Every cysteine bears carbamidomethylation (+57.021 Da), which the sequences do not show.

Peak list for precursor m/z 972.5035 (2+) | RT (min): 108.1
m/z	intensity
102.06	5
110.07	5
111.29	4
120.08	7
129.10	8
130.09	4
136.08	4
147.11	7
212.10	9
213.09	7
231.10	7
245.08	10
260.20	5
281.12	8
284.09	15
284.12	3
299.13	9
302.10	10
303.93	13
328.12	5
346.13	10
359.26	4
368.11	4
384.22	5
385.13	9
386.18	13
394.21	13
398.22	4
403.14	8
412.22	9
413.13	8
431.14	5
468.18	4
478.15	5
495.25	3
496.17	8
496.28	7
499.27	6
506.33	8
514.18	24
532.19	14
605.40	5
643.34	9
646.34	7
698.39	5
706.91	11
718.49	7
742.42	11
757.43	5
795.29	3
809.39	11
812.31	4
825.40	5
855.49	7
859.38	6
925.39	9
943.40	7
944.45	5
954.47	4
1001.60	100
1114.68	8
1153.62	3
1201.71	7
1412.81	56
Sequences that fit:
1) EGDETPNSIPADIVFVIK [very strong, 99%]
Mods: none
Formula: C87H138N20O30
Monoisotopic mass: 1942.9888 Da
Precursor mass error: +1.9 ppm
Share of listed intensity explained: 72%
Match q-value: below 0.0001
Protein: DnaJ homolog subfamily B member 4 (Dnajb4, Q9D832)
Location: 219-236
Protein's organism: Mus musculus
Neutral mass: 1942.992 Da
Order not shown by the fragments: E1-D3, P6-S8, P10-D12
Assignments:
m/z 102.06: a1
m/z 120.08: immonium F
m/z 129.10: y1-18
m/z 130.09: y1-17
m/z 147.11: y1
m/z 212.10: internal-PN
m/z 213.09: internal-ET-18
m/z 231.10: internal-ET
m/z 245.08: internal-DE
m/z 260.20: y2
m/z 281.12: internal-PNS-18
m/z 284.09: b3-18
m/z 284.12: internal-PAD
m/z 299.13: internal-PNS
m/z 302.10: b3
m/z 328.12: internal-DET-18
m/z 346.13: internal-DET
m/z 359.26: y3
m/z 403.14: a4
m/z 412.22: internal-PNSI
m/z 413.13: b4-18
m/z 431.14: b4
m/z 496.28: internal-PADIV
m/z 506.33: y4
m/z 514.18: b5-18
m/z 532.19: b5
m/z 605.40: y5
m/z 643.34: internal-PADIVF
m/z 698.39: y13-17^2+
m/z 706.91: y13^2+
m/z 718.49: y6
m/z 757.43: y14^2+
m/z 812.31: b8-18
m/z 925.39: b9-18
m/z 943.40: b9
m/z 1001.60: y9
m/z 1114.68: y10
m/z 1412.81: y13

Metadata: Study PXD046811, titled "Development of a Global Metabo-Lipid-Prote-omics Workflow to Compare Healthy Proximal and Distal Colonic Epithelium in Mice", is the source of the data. organism=Mus musculus. Sample conditions: genotype: wild type; health: healthy. Proteolysis was carried out with trypsin. Precursors were fragmented using HCD; instrument: Q Exactive HF-X.